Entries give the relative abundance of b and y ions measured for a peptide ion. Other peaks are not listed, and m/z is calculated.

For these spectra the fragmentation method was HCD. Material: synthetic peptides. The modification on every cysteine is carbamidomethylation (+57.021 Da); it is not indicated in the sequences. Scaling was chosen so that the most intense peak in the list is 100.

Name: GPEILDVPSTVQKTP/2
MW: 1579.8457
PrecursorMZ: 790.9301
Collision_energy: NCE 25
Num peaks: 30
116.071 12 y1
155.081 10 b2
217.118 18 y2
284.124 61 b3
345.213 18 y3
397.208 44 b4
473.272 14 y4
510.292 33 b5
572.340 4 y5
625.319 25 b6
649.372 1 y12(2+)
673.388 3 y6
682.875 1 b13(2+)
724.388 100 b7
733.398 63 b14(2+)
760.420 4 y7
762.419 1 y14(2+)
821.440 2 b8
857.473 94 y8
908.472 2 b9
956.541 33 y9
1009.520 3 b10
1071.568 40 y10
1108.589 9 b11
1184.652 32 y11
1236.647 9 b12
1297.736 7 y12
1364.742 6 b13
1426.779 2 y13
1465.790 6 b14

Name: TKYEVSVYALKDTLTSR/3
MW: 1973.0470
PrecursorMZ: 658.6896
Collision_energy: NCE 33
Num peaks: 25
175.119 8 y1
230.150 100 b2
262.151 10 y2
363.199 12 y3
393.213 33 b3
410.730 14 y7(2+)
467.272 8 y8(2+)
476.283 8 y4
502.790 14 y9(2+)
577.330 55 y5
584.322 27 y10(2+)
633.856 12 y11(2+)
677.372 33 y12(2+)
692.357 90 y6
708.356 10 b6
726.906 29 y13(2+)
791.428 27 y14(2+)
820.452 69 y7
872.959 61 y15(2+)
933.536 37 y8
1004.573 47 y9
1041.525 10 b9
1167.637 53 y10
1266.705 10 y11
1353.737 16 y12

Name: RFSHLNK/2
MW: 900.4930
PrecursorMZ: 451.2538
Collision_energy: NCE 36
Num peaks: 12
147.113 40 y1
261.156 18 y2
264.638 18 b4(2+)
304.177 3 b2
321.180 4 b5(2+)
373.203 3 y6(2+)
374.240 3 y3
378.201 6 b6(2+)
391.209 10 b3
528.268 100 b4
641.352 9 b5
755.395 8 b6

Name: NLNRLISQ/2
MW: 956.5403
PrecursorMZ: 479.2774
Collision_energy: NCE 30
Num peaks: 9
147.076 100 y1
228.134 7 b2
234.108 49 y2
406.243 3 b7(2+)
498.278 4 b4
611.362 18 b5
724.446 46 b6
730.421 36 y6
811.478 19 b7

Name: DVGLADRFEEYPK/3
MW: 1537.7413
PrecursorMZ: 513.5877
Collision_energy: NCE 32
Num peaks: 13
147.113 7 y1
215.103 19 b2
244.166 49 y2
272.124 8 b3
407.229 9 y3
484.745 5 y7(2+)
536.271 2 y4
542.259 3 y8(2+)
577.777 18 y9(2+)
634.320 6 y10(2+)
662.830 100 y11(2+)
1083.510 3 y8
1154.548 1 y9

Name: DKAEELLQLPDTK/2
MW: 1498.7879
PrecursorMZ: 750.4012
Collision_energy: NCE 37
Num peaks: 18
147.113 11 y1
244.129 19 b2
248.160 65 y2
315.166 16 b3
363.187 10 y3
444.209 7 b4
460.240 100 y4
573.251 2 b5
573.324 21 y5
686.336 7 b6
701.383 7 y6
799.420 4 b7
814.467 8 y7
927.551 6 y8
1040.562 2 b9
1056.594 4 y9
1185.636 4 y10
1256.673 5 y11

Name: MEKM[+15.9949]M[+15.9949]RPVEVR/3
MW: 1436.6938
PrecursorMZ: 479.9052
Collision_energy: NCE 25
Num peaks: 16
175.119 6 y1
261.090 28 b2
274.187 42 y2
300.179 1 y5(2+)
378.230 2 y6(2+)
389.185 2 b3
420.182 12 b6(2+)
451.747 11 y7(2+)
518.243 1 b8(2+)
525.265 30 y8(2+)
536.221 1 b4
582.764 39 b9(2+)
589.313 100 y9(2+)
599.351 10 y5
632.298 4 b10(2+)
653.834 67 y10(2+)